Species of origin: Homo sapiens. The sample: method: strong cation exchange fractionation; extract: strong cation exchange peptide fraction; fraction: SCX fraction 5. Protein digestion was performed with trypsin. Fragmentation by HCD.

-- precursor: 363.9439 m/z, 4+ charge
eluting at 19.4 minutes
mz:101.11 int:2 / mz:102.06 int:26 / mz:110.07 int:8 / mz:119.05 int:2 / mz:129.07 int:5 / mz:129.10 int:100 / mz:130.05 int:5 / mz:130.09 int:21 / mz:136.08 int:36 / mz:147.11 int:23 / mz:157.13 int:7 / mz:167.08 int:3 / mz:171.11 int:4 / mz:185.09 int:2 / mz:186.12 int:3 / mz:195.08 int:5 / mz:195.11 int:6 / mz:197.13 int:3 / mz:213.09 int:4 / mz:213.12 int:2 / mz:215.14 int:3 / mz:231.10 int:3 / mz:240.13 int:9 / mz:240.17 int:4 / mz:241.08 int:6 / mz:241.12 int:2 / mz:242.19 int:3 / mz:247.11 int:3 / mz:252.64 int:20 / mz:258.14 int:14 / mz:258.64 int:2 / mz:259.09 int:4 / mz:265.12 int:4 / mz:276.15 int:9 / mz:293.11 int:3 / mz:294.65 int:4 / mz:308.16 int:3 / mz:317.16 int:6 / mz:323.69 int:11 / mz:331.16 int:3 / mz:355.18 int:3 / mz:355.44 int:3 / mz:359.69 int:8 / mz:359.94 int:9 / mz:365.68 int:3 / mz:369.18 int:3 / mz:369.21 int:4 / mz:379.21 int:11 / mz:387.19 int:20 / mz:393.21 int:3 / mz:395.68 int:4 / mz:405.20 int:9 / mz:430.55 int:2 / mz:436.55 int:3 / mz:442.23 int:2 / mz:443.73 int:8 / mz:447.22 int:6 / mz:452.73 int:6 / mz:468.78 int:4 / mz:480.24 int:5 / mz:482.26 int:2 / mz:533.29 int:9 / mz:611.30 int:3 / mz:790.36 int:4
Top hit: KKEYEELKEEK
Reliability: 0.99
Chemical formula: C64H105N15O23
Theoretical neutral mass: 1451.7508 Da
Backbone bonds with an ion: 7 of 10
Explained peaks: a1 = 101.11 | imm E = 102.06 | b2++ = 129.10 | y1-NH3 = 130.09 | imm Y = 136.08 | y1 = 147.11 | EE-CO internal = 231.10 | b2-NH3 = 240.17 | EE-H2O internal = 241.08 | LK internal = 242.19 | y2-H2O = 258.14 | y4-NH3++ = 258.64 | EE internal = 259.09 | EY-CO internal = 265.12 | y2 = 276.15 | EY internal = 293.11 | y5++ = 323.69 | b5-NH3++ = 331.16 | precursor-NH3++++ = 359.69 | precursor-NH3++++ isotope = 359.94 | b3-NH3 = 369.21 | y6-H2O++ = 379.21 | y3-H2O = 387.19 | b6-NH3++ = 395.68 | y3 = 405.20 | y10+++ = 442.23 | y7-H2O++ = 443.73 | y4 = 533.29 | b6-NH3 = 790.36